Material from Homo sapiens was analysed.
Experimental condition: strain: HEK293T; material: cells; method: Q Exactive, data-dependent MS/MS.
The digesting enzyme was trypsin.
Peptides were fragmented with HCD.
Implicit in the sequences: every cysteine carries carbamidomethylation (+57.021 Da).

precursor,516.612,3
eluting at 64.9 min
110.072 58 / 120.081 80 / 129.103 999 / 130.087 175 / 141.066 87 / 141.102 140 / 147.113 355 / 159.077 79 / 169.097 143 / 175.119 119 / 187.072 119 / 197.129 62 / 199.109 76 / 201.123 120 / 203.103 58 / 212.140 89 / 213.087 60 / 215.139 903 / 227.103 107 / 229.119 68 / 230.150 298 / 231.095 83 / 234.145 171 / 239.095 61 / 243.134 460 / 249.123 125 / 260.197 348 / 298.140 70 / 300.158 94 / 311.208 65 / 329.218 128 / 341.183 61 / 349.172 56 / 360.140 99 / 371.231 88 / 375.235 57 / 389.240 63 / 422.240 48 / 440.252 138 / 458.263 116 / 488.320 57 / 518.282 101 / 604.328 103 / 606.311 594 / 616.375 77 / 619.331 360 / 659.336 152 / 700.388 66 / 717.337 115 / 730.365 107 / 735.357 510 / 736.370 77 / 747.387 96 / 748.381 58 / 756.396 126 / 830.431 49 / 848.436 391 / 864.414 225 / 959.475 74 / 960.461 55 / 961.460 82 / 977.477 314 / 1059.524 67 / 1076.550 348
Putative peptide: LETKVETQTEELK
Confidence: very strong
Other contenders: none in contention
Elemental formula: C66H114N16O26
Calculated monoisotopic mass: 1546.8090 Da
Matched intensity: 60%
Protein: Nipped-B-like protein (NIPBL, Q6KC79)
Peak annotations: 129.103: y_1-H2O; 130.087: y_1-NH3; 147.113: y_1; 201.123: VE-CO internal; 212.140: TK-H2O internal; 215.139: a_2; 229.119: VE internal; 230.150: TK internal; 243.134: b_2; 260.197: y_2; 311.208: TKV-H2O internal; 329.218: TKV internal; 360.140: TEE internal; 371.231: y_3-H2O; 389.240: y_3; 458.263: ETKV internal; 518.282: y_4; 619.331: y_5; 700.388: b_6; 730.365: y_6-NH3; 747.387: y_6; 830.431: y_7-H2O; 848.436: y_7; 959.475: y_8-H2O; 960.461: y_8-NH3; 977.477: y_8; 1059.524: y_9-NH3; 1076.550: y_9
Apparently also in the isolation window: APEMTNELK [z=2] - 169.097: b_2; 298.140: b_3; 604.328: y_5; 864.414: y_7; 961.460: y_8